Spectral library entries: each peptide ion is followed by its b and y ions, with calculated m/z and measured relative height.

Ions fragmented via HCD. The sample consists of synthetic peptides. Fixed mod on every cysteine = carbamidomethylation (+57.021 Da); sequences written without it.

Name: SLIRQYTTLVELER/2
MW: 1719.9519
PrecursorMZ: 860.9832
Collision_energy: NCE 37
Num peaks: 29
175.119 999 y(1)
201.123 390 b(2)
304.162 110 y(2)
314.207 90 b(3)
417.246 460 y(3)
431.743 20 b(7)++
470.309 320 b(4)
482.267 50 b(8)++
538.809 30 b(9)++
546.288 120 y(4)
588.343 30 b(10)++
598.367 80 b(5)
645.357 140 y(5)
704.383 70 y(11)++
758.441 130 y(6)
760.925 40 y(12)++
761.430 110 b(6)
817.467 20 y(13)++
859.488 210 y(7)
862.478 70 b(7)
960.536 380 y(8)
963.526 240 b(8)
1076.610 330 b(9)
1123.599 410 y(9)
1175.678 180 b(10)
1251.658 390 y(10)
1304.721 400 b(11)
1417.805 70 b(12)
1546.848 110 b(13)

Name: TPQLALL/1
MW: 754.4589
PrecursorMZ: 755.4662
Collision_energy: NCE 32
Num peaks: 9
132.102 20 y(1)
199.108 120 b(2)
245.186 70 y(2)
327.166 450 b(3)
440.250 759 b(4)
511.287 999 b(5)
557.366 20 y(5)
624.372 280 b(6)
654.419 80 y(6)

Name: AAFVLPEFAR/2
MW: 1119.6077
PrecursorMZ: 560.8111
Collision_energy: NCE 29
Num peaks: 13
143.081 40 b(2)
175.119 20 y(1)
290.150 300 b(3)
310.164 60 y(5)++
366.706 70 y(6)++
389.218 180 b(4)
393.224 40 y(3)
502.302 40 b(5)
522.267 10 y(4)
619.320 999 y(5)
732.404 500 y(6)
831.472 260 y(7)
978.541 80 y(8)

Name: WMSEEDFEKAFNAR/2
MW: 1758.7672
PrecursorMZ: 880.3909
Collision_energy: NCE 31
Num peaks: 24
175.119 140 y(1)
246.156 70 y(2)
318.127 230 b(2)
360.199 150 y(3)
405.159 130 b(3)
491.759 30 y(8)++
507.267 350 y(4)
534.202 20 b(4)
549.272 70 y(9)++
578.305 639 y(5)
613.794 170 y(10)++
663.244 20 b(5)
678.315 160 y(11)++
706.399 539 y(6)
721.831 999 y(12)++
787.351 480 y(13)++
835.442 400 y(7)
982.510 559 y(8)
1097.537 539 y(9)
1226.580 380 y(10)
1253.514 20 b(10)
1355.623 190 y(11)
1442.655 739 y(12)
1573.695 80 y(13)

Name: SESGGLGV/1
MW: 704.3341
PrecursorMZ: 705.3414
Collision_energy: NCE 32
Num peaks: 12
118.086 64 y(1)
175.108 638 y(2)
217.082 872 b(2)
288.192 489 y(3)
304.114 298 b(3)
345.213 149 y(4)
361.135 128 b(4)
402.235 128 y(5)
418.157 999 b(5)
489.267 425 y(6)
531.241 553 b(6)
588.262 106 b(7)

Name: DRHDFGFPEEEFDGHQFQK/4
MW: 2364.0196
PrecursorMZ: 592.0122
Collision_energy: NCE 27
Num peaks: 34
147.113 60 y(1)
262.614 100 b(4)++
336.148 90 b(5)++
344.182 30 y(5)++
364.659 310 b(6)++
372.693 70 y(6)++
409.194 30 b(3)
422.240 20 y(3)
438.193 270 b(7)++
486.720 20 b(8)++
497.556 769 y(12)+++
503.741 50 y(8)++
524.221 110 b(4)
546.579 40 y(13)+++
550.298 70 y(4)
551.241 30 b(9)++
568.262 30 y(9)++
615.762 40 b(10)++
632.783 110 y(10)++
671.290 50 b(5)
680.284 30 b(11)++
687.357 40 y(5)
697.305 130 y(11)++
728.311 440 b(6)
740.312 20 b(18)+++
744.379 80 y(6)
745.831 999 y(12)++
819.365 40 y(13)++
847.876 80 y(14)++
859.406 70 y(7)
875.379 470 b(7)
1006.474 30 y(8)
1135.517 30 y(9)
1264.559 30 y(10)

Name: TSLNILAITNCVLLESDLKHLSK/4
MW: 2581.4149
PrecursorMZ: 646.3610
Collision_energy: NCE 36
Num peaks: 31
147.113 200 y(1)
189.087 380 b(2)
234.145 549 y(2)
302.171 90 b(3)
347.229 330 y(3)
363.237 80 y(6)++
416.214 709 b(4)
428.250 200 y(11)+++
464.267 150 y(8)++
484.288 999 y(4)
528.788 230 y(9)++
529.298 999 b(5)
585.330 390 y(10)++
612.383 360 y(5)
641.872 659 y(11)++
642.382 579 b(6)
691.406 260 y(12)++
713.419 400 b(7)
725.467 370 y(6)
771.421 240 y(13)++
826.503 100 b(8)
828.443 230 y(14)++
840.494 200 y(7)
878.967 370 y(15)++
927.526 899 y(8)
935.509 70 y(16)++
971.027 100 y(17)++
1056.568 929 y(9)
1169.652 859 y(10)
1282.737 739 y(11)
1381.805 120 y(12)